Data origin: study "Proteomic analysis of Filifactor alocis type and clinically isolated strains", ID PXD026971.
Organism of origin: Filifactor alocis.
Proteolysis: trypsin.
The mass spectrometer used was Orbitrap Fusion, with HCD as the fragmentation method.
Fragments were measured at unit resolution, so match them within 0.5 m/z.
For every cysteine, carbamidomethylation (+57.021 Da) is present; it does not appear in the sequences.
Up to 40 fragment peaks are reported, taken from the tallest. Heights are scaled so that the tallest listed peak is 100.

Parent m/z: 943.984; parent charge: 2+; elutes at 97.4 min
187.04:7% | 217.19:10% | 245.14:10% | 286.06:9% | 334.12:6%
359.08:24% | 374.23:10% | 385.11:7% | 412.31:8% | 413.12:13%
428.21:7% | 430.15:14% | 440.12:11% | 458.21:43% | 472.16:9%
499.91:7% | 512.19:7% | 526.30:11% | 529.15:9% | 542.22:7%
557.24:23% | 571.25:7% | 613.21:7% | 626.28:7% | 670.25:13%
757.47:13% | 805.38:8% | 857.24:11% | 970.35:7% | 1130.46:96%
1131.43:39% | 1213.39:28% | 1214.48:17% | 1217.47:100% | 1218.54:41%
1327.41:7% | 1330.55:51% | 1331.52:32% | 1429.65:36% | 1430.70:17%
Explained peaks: 1217.47 y11; 1130.46 y10; 1330.55 y12; 458.21 b5; 1218.54 y11+i; 1131.43 y10+i; 1429.65 y13; 1331.52 y12+i; 359.08 b4; 557.24 b6; 1430.70 y13+i; 430.15 a5; 757.47 b8; 670.25 b7; 440.12 b5-H2O; 529.15 a6; 472.16 y4-H2O; 805.38 y7
Candidate sequences:
1) GDADVVLSPLDSVEELTK (strong, 90%)
Chemical formula: C81H135N19O32
Matched intensity: 73%
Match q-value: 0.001
Taxon: Filifactor alocis